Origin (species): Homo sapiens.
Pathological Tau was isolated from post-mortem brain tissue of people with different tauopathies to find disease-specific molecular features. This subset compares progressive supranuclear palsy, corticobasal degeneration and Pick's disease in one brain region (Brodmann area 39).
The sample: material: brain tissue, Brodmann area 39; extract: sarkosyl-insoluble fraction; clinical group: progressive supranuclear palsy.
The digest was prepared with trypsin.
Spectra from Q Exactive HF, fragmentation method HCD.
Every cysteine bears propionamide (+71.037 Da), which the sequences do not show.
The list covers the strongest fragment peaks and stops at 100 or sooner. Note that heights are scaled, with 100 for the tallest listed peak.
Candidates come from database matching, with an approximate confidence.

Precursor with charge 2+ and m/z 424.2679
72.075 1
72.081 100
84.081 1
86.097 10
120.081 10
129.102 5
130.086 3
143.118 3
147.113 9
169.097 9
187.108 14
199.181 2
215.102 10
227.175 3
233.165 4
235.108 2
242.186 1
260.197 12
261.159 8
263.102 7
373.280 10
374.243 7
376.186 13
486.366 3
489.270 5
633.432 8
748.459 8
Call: VDFILLK
Assignment confidence: 0.99
Modified residues: none; Precursor error: -0.3 ppm; Explained intensity: 95%; Bonds covered: 6 of 6; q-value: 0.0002; Protein: Tenascin-R (TNR, Q92752); Organism: Homo sapiens
Fragment annotation:
V immonium	72.081
a2	187.108
DFI internal	376.186
y2	260.197
L/I immonium	86.097
F immonium	120.081
y3	373.280
b2	215.102
y1	147.113
y5	633.432
y6	748.459
FI internal	261.159
FIL internal	374.243
DF internal	263.102
y1-18	129.102
DFIL internal	489.270
FI-28 internal	233.165
y4	486.366
y1-17	130.086
IL internal	227.175
IL-28 internal	199.181
DF-28 internal	235.108
K-17 immonium	84.081
y2-18	242.186